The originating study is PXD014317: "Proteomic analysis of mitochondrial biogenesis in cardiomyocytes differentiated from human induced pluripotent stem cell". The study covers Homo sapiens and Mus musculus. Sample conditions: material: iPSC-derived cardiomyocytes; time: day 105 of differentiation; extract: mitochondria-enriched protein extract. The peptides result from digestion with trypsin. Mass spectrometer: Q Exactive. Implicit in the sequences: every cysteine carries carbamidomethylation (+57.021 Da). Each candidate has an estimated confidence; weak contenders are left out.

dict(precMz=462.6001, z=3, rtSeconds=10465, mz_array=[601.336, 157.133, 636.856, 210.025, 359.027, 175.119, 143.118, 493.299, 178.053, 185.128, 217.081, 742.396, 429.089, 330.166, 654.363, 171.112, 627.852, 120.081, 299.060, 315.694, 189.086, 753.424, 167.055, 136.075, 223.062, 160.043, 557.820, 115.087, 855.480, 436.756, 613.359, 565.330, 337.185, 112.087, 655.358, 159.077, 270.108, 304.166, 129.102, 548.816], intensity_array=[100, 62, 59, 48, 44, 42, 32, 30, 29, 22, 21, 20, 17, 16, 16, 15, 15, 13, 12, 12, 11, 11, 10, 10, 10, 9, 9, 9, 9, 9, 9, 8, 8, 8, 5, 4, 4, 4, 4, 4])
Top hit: LASELLEWIRR 99%
Precursor error: -3.0 ppm | Explained intensity: 59% | Bonds covered: 7 of 10 | Stretches of unproven order: L6-E7, W8-R10
Peak annotations:
- 601.34: y9^2
- 157.13: a2
- 636.86: y10^2
- 175.12: y1
- 493.30: y7^2
- 185.13: b2
- 217.08: int(SE)
- 742.40: y5-NH3
- 330.17: int(SEL)
- 627.85: y10-H2O^2
- 315.69: y4^2
- 189.09: int(SE-CO)
- 557.82: y8^2
- 855.48: y6-NH3
- 436.76: y6^2
- 613.36: y4-NH3
- 112.09: immonium R-NH3
- 159.08: int(AS)
- 548.82: y8-H2O^2